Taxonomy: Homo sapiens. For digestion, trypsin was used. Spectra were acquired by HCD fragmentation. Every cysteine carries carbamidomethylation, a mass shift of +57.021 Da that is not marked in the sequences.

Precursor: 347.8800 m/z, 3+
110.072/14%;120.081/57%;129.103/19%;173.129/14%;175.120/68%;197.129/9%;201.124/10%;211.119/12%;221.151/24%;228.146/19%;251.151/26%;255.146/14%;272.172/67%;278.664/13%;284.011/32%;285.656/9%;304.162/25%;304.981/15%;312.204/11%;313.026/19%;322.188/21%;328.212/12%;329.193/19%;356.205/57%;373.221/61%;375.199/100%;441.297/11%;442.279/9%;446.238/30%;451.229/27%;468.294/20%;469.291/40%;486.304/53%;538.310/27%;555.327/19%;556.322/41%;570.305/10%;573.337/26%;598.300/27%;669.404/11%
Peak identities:
- y1, 175.120
- y2, 272.172
- y3, 373.221
- y4, 486.304
- y5, 573.337
- b2, 228.146
- b3, 356.205
- b4, 469.291
- b5, 556.322
- b5²⁺, 278.664
- b6, 669.404
- y2-NH3, 255.146
- y4-H2O, 468.294
- y5-H2O, 555.327
- b2-NH3, 211.119
- b5-H2O, 538.310
- a3, 328.212
- a4, 441.297
- int(LS-CO), 173.129
- int(LS), 201.124
Candidate sequences:
1. ARQLSLTPR [0.90]
Modified residues: none
Chemical formula: C44H80N16O13
Calculated mass: 1040.6091 Da
Mass error: +8.7 ppm
Protein: Large ribosomal subunit protein mL39 (MRPL39, Q9NYK5)
Position in protein: 53-61
Species: Homo sapiens
Measured neutral mass: 1040.618 Da